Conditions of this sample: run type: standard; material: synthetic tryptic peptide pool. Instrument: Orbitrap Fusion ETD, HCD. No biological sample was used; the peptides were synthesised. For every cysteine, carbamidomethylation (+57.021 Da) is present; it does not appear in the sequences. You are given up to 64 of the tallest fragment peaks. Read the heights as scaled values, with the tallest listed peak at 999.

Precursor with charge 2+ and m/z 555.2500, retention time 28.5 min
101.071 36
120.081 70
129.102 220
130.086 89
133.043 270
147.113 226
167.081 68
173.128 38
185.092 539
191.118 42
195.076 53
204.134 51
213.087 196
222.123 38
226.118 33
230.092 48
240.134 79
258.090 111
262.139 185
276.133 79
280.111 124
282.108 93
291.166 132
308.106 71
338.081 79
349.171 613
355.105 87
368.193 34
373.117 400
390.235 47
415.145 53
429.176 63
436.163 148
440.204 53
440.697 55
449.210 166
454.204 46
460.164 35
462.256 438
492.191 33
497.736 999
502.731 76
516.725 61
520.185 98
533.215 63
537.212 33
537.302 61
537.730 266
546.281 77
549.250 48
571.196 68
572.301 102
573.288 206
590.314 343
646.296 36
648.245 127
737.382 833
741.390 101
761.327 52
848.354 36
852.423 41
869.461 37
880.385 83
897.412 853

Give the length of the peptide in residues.
A total of 9 residues.

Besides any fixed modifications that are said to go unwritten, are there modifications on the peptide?
Modifications to report: none.

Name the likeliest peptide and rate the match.
DPCFQISDK (prob. 99%)

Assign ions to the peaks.
imm. Q at 101.071; imm. F at 120.081; y1-H2O at 129.102; y1-NH3 at 130.086; imm. C(cam) at 133.043; y1 at 147.113; a2 at 185.092; b2-H2O at 195.076; b2 at 213.087; int. PC-CO at 230.092; int. PC at 258.090; y2 at 262.139; int. FQ at 276.133; int. CF-CO at 280.111; int. CF at 308.106; y3 at 349.171; b3-H2O at 355.105; b3 at 373.117; int. CFQ at 436.163; y7-H2O^2 at 440.204; y7-NH3^2 at 440.697; y7^2 at 449.210; y4 at 462.256; a4 at 492.191; y8^2 at 497.736; b4 at 520.185; int. PCFQ at 533.215; int. CFQI at 549.250; y5-H2O at 572.301; y5-NH3 at 573.288; y5 at 590.314; int. PCFQI at 646.296; b5 at 648.245; y6 at 737.382; b6 at 761.327; b7 at 848.354; y7-NH3 at 880.385; y7 at 897.412

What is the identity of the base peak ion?
That's y8^2 at m/z 497.736, in other words the last 8 residues (PCFQISDK), charge 2+.